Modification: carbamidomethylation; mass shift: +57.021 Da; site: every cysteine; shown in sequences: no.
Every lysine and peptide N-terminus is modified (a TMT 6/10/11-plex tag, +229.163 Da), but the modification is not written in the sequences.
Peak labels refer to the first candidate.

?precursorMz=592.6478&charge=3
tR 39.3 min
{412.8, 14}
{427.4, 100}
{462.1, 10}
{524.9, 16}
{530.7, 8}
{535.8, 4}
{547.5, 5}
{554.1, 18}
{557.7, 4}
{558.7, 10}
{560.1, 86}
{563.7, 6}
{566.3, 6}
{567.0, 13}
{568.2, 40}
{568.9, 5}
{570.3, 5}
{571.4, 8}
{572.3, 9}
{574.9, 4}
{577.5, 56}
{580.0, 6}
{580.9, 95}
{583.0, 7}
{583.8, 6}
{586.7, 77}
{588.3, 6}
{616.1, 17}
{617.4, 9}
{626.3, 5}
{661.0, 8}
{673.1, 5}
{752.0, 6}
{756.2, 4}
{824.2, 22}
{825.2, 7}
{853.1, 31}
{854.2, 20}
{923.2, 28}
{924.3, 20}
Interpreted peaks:
y6	756.2
y7	853.1
y7^2	427.4
b5	661.0
b6	824.2
b6^2	412.8
b7	923.2
b7^2	462.1
b6+i	825.2
y7+i	854.2
b7+i	924.3
Best match: SGETGYVPPAYLHR [probable]
Molecular formula: C78[13C]4H123N20[15N]O23 | Calculated mass: 1774.9205 Da | Protein match: NCK-interacting protein with SH3 domain (Nckipsd, Q9ESJ4) | Location: 42-55 | Protein's organism: Mus musculus | Order not fixed by the main ion series: S1-G5, P9-R14

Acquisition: organism=Mus musculus. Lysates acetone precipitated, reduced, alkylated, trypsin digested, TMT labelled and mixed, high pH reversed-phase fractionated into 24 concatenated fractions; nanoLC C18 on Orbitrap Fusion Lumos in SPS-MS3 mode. Enzymatic digestion was performed using trypsin. Method used for fragmentation: CID. MS2 resolution: low (0.5 m/z tolerance).